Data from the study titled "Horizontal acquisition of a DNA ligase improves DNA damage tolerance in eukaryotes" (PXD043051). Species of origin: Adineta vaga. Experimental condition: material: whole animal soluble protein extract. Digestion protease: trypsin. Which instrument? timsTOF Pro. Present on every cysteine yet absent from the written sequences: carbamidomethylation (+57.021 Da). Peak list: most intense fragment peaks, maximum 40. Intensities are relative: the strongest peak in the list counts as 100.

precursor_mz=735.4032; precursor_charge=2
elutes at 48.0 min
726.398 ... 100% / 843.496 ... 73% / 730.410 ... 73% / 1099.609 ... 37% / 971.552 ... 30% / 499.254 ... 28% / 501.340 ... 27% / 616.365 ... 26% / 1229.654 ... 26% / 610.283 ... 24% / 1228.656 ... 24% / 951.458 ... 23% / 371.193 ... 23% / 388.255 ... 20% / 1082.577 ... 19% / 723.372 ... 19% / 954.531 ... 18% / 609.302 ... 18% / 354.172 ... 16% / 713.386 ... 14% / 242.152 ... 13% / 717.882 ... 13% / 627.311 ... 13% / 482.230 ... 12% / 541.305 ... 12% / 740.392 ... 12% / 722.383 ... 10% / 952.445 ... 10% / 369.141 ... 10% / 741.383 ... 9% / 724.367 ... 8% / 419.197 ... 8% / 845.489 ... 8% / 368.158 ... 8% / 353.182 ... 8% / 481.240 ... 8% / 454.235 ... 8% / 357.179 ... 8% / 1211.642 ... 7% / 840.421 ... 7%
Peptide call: QLEQQLNDLQIK, 0.50; QLEQQLNDIQIK, 0.50
Fragment assignments under the best match: 388.255 (y3), 501.340 (y4), 616.365 (y5), 730.410 (y6), 843.496 (y7), 971.552 (y8), 1099.609 (y9), 1228.656 (y10), 242.152 (b2), 371.193 (b3), 499.254 (b4), 627.311 (b5), 740.392 (b6), 713.386 (y6-NH3), 954.531 (y8-NH3), 1082.577 (y9-NH3), 541.305 (y9-H2O^2+), 1211.642 (y10-NH3), 353.182 (b3-H2O), 354.172 (b3-NH3), 481.240 (b4-H2O), 482.230 (b4-NH3), 609.302 (b5-H2O), 610.283 (b5-NH3), 722.383 (b6-H2O), 723.372 (b6-NH3), 951.458 (b8-H2O), 952.445 (b8-NH3), 726.398 (p-H2O^2+), 357.179 (internal DLQ), 1229.654 (y10 isotope)